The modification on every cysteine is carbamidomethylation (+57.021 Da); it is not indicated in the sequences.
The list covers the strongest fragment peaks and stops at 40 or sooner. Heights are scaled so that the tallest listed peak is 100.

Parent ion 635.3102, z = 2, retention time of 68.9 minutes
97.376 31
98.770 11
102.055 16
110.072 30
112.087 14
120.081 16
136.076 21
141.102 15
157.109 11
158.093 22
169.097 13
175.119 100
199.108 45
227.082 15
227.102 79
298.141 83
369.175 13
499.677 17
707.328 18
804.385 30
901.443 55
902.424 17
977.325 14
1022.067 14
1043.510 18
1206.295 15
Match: PEAAPPAASSSER
Confidence: secure
Elemental formula: C52H84N16O21
Precursor error: +4.8 ppm
Explained intensity: 73%
Protein match: Uncharacterized protein (CHLRE_14g630200v5, A0A2K3CYM6)
Annotated peaks: 175.12 y1; 298.14 b3; 227.10 b2; 901.44 y9; 199.11 a2; 804.39 y8; 158.09 y1-NH3; 1043.51 y11; 707.33 y7; 102.06 imm(E); 141.10 internal-AP-CO; 112.09 imm(R-NH3); 369.18 b4; 169.10 internal-AP; 157.11 y1-H2O

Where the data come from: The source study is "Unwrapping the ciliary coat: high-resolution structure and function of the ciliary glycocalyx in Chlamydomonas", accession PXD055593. This one is from Chlamydomonas reinhardtii. Sample conditions: strain: M32; genotype: wild type; material: isolated cilia. The protease used was trypsin. These are HCD spectra acquired on Q Exactive HF.